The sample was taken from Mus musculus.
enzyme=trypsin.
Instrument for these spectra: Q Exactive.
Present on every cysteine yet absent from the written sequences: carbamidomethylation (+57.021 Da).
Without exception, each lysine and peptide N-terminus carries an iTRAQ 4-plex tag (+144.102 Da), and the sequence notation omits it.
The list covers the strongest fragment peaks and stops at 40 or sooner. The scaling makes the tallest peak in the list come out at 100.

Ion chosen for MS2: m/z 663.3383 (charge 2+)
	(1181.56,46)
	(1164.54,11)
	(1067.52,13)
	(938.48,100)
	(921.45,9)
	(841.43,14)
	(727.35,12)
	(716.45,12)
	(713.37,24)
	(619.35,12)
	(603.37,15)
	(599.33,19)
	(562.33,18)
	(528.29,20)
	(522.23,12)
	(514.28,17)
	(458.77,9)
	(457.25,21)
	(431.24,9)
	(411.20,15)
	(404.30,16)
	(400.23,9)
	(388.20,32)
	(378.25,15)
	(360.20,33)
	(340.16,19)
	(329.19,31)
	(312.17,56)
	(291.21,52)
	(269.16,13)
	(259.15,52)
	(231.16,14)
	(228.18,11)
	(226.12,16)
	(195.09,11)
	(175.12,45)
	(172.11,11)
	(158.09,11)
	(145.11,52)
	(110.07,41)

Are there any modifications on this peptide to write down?
No, none to report.

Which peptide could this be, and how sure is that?
NEPQNAAGAPGR
Match probability: 99%
Could also be: nothing close

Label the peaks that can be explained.
tag ion (145.11) | y1-17 (158.09) | y1 (175.12) | int PQ (226.12) | a1 (231.16) | b1 (259.15) | y3-17 (312.17) | y3 (329.19) | int PQN (340.16) | a2 (360.20) | b2 (388.20) | y4 (400.23) | int PQNA (411.20) | y5 (457.25) | y6 (528.29) | y7 (599.33) | y8 (713.37) | b5 (727.35) | y9 (841.43) | y10-17 (921.45) | y10 (938.48) | y11 (1067.52)